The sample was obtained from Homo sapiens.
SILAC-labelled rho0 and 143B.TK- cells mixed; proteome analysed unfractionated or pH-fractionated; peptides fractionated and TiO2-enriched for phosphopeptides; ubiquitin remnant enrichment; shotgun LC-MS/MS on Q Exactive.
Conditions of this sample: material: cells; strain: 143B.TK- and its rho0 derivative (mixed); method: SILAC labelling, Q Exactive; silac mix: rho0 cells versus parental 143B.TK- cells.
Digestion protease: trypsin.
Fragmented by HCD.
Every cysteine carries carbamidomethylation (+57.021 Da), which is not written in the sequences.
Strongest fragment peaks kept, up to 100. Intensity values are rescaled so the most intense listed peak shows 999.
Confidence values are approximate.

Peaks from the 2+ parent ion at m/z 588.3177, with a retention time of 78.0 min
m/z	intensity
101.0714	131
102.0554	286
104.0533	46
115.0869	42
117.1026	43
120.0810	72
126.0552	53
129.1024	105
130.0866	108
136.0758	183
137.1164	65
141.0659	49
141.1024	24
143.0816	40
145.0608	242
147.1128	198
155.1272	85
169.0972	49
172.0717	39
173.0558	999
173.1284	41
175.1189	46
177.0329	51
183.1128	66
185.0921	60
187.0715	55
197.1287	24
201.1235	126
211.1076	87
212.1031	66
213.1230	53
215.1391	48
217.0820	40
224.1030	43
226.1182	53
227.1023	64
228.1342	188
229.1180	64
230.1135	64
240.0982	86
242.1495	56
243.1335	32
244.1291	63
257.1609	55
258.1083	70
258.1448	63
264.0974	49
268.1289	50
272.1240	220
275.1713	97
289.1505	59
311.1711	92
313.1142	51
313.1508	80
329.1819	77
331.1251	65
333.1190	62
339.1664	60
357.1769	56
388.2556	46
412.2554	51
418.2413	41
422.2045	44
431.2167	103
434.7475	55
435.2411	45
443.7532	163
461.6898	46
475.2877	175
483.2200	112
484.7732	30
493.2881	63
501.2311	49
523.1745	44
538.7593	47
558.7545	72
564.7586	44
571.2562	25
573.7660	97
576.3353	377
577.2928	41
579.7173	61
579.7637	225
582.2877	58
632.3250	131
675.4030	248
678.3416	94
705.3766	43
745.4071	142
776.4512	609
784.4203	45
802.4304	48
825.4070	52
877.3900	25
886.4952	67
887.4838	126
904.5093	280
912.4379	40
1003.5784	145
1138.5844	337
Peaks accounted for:
101.0714 → imm. Q
102.0554 → imm. E
129.1024 → y1-H2O
130.0866 → y1-NH3
145.0608 → a1
147.1128 → y1
173.0558 → b1
173.1284 → int(TV-CO)
183.1128 → int(TV-H2O)
201.1235 → int(TV)
212.1031 → int(QT-H2O)
228.1342 → int(VQ)
230.1135 → int(QT)
242.1495 → int(IQ)
244.1291 → a2
257.1609 → y2-H2O
258.1448 → y2-NH3
272.1240 → b2
275.1713 → y2
311.1711 → int(VQT-H2O)
329.1819 → int(VQT)
388.2556 → y3
443.7532 → y8-H2O++
475.2877 → y4
483.2200 → b4-H2O
493.2881 → y9-H2O++
501.2311 → b4
576.3353 → y5
582.2877 → b5-H2O
675.4030 → y6
776.4512 → y7
886.4952 → y8-H2O
887.4838 → y8-NH3
904.5093 → y8
1003.5784 → y9
Rank 1: [+43.0058]-EVQTVTSIQK
Match probability: 0.99
PTMs: carbamylation on the N-terminus
Elemental formula: C49H86N14O19
Calculated mass: 1174.6194 Da
Precursor mass error: +1.3 ppm
Bonds covered: 9 of 9
Protein match: Ribosome quality control complex subunit NEMF (NEMF, O60524)
Taxon: Homo sapiens